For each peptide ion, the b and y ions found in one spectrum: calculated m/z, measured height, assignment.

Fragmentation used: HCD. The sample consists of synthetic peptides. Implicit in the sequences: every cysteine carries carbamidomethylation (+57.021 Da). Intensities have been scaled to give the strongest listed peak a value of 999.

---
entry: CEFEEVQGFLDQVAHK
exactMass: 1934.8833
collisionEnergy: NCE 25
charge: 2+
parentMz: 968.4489
masses: [147.113, 284.172, 290.081, 355.209, 437.149, 454.277, 566.192, 582.336, 685.857, 695.234, 697.363, 750.378, 794.303, 810.447, 823.912, 895.396, 922.361, 957.515, 1014.537, 1126.451, 1142.595, 1239.535, 1241.664, 1370.706, 1499.749, 1581.689, 1646.817, 1652.726]
heights: [80, 270, 490, 300, 400, 120, 320, 270, 50, 460, 290, 90, 450, 360, 280, 120, 260, 160, 999, 70, 699, 80, 380, 290, 210, 50, 140, 60]
ann: ["y1", "y2", "b2", "y3", "b3", "y4", "b4", "y5", "y12^2", "b5", "y6", "y13^2", "b6", "y7", "y14^2", "b15^2", "b7", "y8", "y9", "b9", "y10", "b10", "y11", "y12", "y13", "b13", "y14", "b14"]

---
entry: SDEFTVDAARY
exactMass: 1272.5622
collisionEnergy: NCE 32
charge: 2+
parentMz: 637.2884
masses: [182.081, 203.066, 332.109, 338.182, 409.219, 479.177, 480.257, 580.225, 595.283, 694.352, 795.400, 942.468, 1071.510]
heights: [40, 559, 480, 60, 90, 40, 430, 40, 709, 609, 999, 480, 100]
ann: ["y1", "b2", "b3", "y2", "y3", "b4", "y4", "b5", "y5", "y6", "y7", "y8", "y9"]

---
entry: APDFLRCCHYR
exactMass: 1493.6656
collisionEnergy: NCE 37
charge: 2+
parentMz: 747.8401
masses: [169.097, 175.119, 284.124, 338.182, 431.193, 475.241, 544.277, 579.253, 606.282, 635.272, 660.784, 663.795, 700.378, 712.322, 795.302, 1020.439, 1157.498, 1320.561]
heights: [130, 669, 260, 190, 100, 110, 60, 90, 999, 110, 40, 100, 50, 70, 360, 90, 100, 60]
ann: ["b2", "y1", "b3", "y2", "b4", "y3", "b5", "b9^2", "y8^2", "y4", "b10^2", "y9^2", "b6", "y10^2", "y5", "b8", "b9", "b10"]

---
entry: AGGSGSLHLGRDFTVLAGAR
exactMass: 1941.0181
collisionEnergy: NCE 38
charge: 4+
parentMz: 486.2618
masses: [129.066, 175.119, 186.087, 246.156, 303.178, 374.215, 471.597, 487.299, 553.309, 554.778, 581.820, 586.367, 605.327, 638.362, 678.836, 687.415, 706.891, 763.434, 806.950, 834.483, 835.460, 878.976, 949.510]
heights: [370, 370, 60, 20, 240, 599, 170, 709, 30, 20, 729, 240, 20, 999, 20, 200, 869, 290, 190, 190, 370, 110, 140]
ann: ["b2", "y1", "b3", "y2", "y3", "y4", "y13^3", "y5", "y10^2", "b12^2", "y11^2", "y6", "y18^3", "y12^2", "b14^2", "y7", "y13^2", "y14^2", "y15^2", "y8", "y16^2", "y17^2", "y9"]